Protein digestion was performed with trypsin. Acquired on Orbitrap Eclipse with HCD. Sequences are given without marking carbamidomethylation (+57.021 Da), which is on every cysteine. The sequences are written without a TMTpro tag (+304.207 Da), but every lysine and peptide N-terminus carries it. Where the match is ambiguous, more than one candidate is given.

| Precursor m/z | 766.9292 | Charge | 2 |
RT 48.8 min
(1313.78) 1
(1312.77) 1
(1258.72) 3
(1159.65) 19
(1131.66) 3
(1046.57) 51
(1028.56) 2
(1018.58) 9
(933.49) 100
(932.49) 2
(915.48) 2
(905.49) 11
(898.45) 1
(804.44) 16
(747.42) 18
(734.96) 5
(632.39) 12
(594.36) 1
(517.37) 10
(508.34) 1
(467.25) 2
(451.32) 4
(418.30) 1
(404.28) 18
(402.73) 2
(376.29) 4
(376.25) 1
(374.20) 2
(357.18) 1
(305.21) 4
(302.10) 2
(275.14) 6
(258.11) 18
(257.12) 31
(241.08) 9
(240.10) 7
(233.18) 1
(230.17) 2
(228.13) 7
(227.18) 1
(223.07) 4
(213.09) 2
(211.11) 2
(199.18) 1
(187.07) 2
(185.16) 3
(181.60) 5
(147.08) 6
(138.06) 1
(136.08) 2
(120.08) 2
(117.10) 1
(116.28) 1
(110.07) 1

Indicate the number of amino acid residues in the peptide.
11 residues.

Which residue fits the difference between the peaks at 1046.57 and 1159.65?
With a residue mass of 113.08, leucine or isoleucine (L/I) matches the gap of 113.08.

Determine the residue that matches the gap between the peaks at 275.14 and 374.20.
gap=99.06; residue=valine (V); residue mass=99.07

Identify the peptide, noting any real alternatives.
VLDDGELLVQQ, probability 0.99

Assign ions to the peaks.
933.49 is b6, 1046.57 is b7, 257.12 is y2-18, 1159.65 is b8, 747.42 is b4, 258.11 is y2-17, 404.28 is b1, 804.44 is b5, 632.39 is b3, 905.49 is a6, 517.37 is b2, 1018.58 is a7, 228.13 is internal VQ, 275.14 is y2, 147.08 is y1, 376.29 is a1, 305.21 is cleaved tag, 1258.72 is b9, 1131.66 is a8, 187.07 is internal GE, 915.48 is b6-18, 302.10 is internal DGE, 1028.56 is b7-18, 374.20 is y3, 227.18 is internal LL, 357.18 is y3-17, 199.18 is internal LL-28

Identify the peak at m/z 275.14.
Identity of m/z 275.14: y2 - the last 2 residues (QQ), charge 1+.